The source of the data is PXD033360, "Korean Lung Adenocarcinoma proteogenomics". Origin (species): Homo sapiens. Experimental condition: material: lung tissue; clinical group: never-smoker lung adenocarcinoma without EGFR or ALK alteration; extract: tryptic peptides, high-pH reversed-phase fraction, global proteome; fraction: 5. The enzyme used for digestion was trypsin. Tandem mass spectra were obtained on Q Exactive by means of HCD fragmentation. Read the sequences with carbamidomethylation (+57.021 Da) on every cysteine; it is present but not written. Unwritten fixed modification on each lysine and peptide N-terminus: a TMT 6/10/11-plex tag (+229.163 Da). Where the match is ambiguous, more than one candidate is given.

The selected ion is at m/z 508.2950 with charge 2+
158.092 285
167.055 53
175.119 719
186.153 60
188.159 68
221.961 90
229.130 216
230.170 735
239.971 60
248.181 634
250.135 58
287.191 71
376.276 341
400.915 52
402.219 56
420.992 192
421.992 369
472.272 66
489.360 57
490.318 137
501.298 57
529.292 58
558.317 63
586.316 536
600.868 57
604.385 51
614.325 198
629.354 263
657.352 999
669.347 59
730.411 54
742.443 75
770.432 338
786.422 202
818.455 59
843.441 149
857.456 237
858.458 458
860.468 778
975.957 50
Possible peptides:
- GAGGGGALAR (prob. 0.99)
Mods: only the fixed ones; Error: -1.9 ppm; Share of listed intensity explained: 49%; Taxon: Homo sapiens; Observed mass: 1014.575 Da
Identified fragments:
175.12  y1
287.19  b1
472.27  b4
529.29  b5
586.32  b6
657.35  b7
770.43  b8
158.09  y1-NH3
229.13  y2-NH3
501.30  a5
558.32  a6
629.35  a7
742.44  a8
230.17  intact tag